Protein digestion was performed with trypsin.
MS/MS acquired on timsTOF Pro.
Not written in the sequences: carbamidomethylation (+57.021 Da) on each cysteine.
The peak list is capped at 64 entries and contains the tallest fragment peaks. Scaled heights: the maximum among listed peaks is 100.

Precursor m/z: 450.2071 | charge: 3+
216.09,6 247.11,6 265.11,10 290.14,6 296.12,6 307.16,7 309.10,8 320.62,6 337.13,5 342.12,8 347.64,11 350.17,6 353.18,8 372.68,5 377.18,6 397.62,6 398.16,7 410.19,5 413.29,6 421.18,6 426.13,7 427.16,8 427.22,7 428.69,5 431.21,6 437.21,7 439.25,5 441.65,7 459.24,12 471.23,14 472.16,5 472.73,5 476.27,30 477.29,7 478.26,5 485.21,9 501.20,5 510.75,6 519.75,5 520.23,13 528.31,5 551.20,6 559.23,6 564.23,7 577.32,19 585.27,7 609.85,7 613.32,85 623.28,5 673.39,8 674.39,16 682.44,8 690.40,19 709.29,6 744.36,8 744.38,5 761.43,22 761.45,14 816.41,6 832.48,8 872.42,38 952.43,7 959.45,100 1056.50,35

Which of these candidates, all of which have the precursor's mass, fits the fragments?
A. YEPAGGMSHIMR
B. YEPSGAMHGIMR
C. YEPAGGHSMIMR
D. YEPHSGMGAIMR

Option B, YEPSGAMHGIMR. b and y ions matched: 2 for A, 8 for B, 2 for C and 2 for D.

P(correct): 99%
What each peak is:
216.09	internal SGA
265.11	a2
307.16	y5^2
372.68	y6^2
459.24	y4-NH3
471.23	y9-H2O^2
476.27	y4
519.75	y10-H2O^2
520.23	y10-NH3^2
613.32	y5
744.36	y6
872.42	y8
959.45	y9
1056.50	y10